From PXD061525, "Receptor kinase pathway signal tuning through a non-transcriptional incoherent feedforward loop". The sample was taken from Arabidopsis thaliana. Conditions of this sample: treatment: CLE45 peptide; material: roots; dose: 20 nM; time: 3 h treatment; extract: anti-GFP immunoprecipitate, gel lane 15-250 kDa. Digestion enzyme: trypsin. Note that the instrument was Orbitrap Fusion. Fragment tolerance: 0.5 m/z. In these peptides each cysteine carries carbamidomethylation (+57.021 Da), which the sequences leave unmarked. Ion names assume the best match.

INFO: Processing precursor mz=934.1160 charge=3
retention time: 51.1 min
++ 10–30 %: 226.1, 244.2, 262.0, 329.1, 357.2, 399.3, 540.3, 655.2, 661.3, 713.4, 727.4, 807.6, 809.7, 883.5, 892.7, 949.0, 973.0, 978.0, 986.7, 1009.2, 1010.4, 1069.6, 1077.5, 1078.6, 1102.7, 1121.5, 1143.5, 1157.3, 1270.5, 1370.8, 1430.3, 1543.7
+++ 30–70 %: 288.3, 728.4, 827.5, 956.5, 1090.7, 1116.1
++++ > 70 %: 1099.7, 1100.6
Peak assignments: 288.3 (y2 +IR), 728.4 (y6), 827.5 (y7 +V), 956.5 (y8 +E), 1069.6 (y9 +L), 1543.7 (y13), 986.7 (y17^2), 1099.7 (y19^2 +PE), 1157.3 (y20^2 +D), 262.0 (b3 +SSS), 1370.8 (b13), 892.7 (y15-H2O^2), 949.0 (y16-H2O^2), 1090.7 (y19-H2O^2), 244.2 (b3-H2O), 357.2 (b4-H2O), 809.7 (b15^2 or y21^3), 1270.5 (y11 or y22^2)
Interpretation: SSSLIDPEGIEELCSNLEVSHTDIR
Conf.: 99%
Formula: C116H190N32O46S
Calculated mass: 2799.3233 Da
Explained intensity: 52%
Backbone bonds with an ion: 11 of 24
Neutral mass: 2799.326 Da
Residues whose order the peaks leave open: P7-E8, G9-E12, C14-N16, S20-D23, I24-R25